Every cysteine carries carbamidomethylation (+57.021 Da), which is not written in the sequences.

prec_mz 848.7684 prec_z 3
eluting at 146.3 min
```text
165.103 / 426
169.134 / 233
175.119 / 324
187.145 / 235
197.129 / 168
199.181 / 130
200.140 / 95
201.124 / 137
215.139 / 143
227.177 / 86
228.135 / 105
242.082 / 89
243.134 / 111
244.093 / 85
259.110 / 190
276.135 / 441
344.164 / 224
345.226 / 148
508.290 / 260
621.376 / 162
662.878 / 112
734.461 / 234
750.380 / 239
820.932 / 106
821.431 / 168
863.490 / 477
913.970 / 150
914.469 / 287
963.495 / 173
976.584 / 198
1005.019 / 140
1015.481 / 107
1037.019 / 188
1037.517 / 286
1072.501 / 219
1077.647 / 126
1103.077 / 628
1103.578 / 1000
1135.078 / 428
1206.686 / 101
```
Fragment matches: y1 at 175.119, y3 at 345.226, y4 at 508.290, y5 at 621.376, y6 at 734.461, y7 at 863.490, y8 at 976.584, y9 at 1077.647, y10 at 1206.686, y14++ at 820.932, y16++ at 913.970, y17++ at 963.495, y18++ at 1037.019, y20++ at 1135.078, b2 at 276.135, y18-CH4SO++ at 1005.019, y20-CH4SO++ at 1103.077, b2-NH3 at 259.110, int PV-CO at 169.134, int TI-CO at 187.145, int PV at 197.129, int IL-CO at 199.181, int TI at 215.139, int IL at 227.177, int IE at 243.134, int PVM(ox) at 344.164, y14++ isotope at 821.431, y16++ isotope at 914.469, y18++ isotope at 1037.517, y20-CH4SO++ isotope at 1103.578
Suggested sequence: FQPVM(ox)VGEPSVEETIEILYGLR with a sodium ion in place of a proton (+21.982 Da) (unlocalised) [85%]
Neutral mass: 2543.283 Da

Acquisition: The proteins were cleaved with trypsin. Instrument | Q Exactive.